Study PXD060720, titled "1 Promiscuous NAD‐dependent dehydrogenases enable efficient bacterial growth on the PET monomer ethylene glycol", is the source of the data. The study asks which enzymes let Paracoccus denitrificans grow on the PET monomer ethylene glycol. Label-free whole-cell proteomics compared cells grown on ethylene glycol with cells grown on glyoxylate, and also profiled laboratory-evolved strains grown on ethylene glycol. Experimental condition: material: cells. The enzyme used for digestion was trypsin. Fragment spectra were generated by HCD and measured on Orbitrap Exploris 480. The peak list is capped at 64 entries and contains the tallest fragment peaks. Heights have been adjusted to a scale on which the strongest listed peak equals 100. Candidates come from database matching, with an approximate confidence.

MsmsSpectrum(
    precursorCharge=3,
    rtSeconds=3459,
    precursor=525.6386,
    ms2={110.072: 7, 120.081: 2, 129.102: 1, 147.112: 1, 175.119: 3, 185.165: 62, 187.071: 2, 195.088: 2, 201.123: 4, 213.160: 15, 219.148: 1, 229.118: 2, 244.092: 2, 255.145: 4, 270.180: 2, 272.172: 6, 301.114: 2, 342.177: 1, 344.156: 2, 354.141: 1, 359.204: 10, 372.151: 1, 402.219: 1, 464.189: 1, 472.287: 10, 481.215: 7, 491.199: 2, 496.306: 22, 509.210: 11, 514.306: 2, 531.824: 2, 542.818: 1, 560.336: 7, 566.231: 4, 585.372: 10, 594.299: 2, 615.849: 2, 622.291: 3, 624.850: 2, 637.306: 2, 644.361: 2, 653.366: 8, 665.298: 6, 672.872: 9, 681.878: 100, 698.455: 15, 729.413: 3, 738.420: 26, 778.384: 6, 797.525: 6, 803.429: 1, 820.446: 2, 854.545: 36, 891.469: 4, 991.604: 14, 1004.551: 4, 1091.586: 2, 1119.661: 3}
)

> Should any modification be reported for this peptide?
No modification to report.

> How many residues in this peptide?
16 residues.

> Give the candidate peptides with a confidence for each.
VLGGEGAHGVLILSPR - 99%

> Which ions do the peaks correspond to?
175.119 = y1; 272.172 = y2; 359.204 = y3; 472.287 = y4; 585.372 = y5; 698.455 = y6; 797.525 = y7; 854.545 = y8; 991.604 = y9; 496.306 = y9++; 531.824 = y10++; 1119.661 = y11; 560.336 = y11++; 624.850 = y12++; 653.366 = y13++; 681.878 = y14++; 738.420 = y15++; 213.160 = b2; 270.180 = b3; 778.384 = b9; 255.145 = y2-NH3; 342.177 = y3-NH3; 615.849 = y12-H2O++; 644.361 = y13-H2O++; 672.872 = y14-H2O++; 729.413 = y15-H2O++; 185.165 = a2; 187.071 = int(GE); 195.088 = int(HG); 201.123 = int(LS); 244.092 = int(GGE); 301.114 = int(GGEG); 110.072 = imm H

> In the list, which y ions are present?
y1, y2, y3, y4, y5, y6, y7, y8, y9, y10, y11, y12, y13, y14 and y15.

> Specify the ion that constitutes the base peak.
At m/z 681.878 the ion is y14++, which denotes the last 14 residues (GGEGAHGVLILSPR), charge 2+.

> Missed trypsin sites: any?
There are none.